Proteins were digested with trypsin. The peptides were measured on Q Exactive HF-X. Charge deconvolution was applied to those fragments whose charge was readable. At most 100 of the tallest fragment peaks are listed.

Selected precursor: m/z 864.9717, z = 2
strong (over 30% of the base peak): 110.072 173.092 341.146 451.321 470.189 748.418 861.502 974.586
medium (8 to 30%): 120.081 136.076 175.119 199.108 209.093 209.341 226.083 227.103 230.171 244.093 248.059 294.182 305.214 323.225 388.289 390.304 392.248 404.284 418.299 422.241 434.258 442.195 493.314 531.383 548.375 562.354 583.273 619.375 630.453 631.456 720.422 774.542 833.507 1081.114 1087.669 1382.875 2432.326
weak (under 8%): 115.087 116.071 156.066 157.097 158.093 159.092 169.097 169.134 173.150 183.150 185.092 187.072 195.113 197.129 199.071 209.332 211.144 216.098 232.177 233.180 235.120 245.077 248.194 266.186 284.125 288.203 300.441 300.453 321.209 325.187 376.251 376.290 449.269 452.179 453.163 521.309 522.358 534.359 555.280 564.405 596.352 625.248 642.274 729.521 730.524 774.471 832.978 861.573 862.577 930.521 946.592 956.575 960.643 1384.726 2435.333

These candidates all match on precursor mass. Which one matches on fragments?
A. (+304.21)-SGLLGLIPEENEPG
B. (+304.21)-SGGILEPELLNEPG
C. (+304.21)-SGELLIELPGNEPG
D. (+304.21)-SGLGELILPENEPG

Option D: (+304.21)-SGLGELILPENEPG. Matches among the b and y ions: 4 for A, 5 for B, 3 for C and 10 for D.

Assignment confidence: confident
Fragment ions: y2 = 173.092, y3-H2O = 284.125, tag ion = 305.214, int PEN = 341.146, b1 = 392.248, b2 = 449.269, int PENE = 470.189, a3 = 534.359, b3 = 562.354, b4 = 619.375, y6-NH3 = 625.248, y6 = 642.274, a5 = 720.422, b5 = 748.418, a6 = 833.507, b6 = 861.502, a7 = 946.592, b7-H2O = 956.575, b7 = 974.586, b8 = 1087.669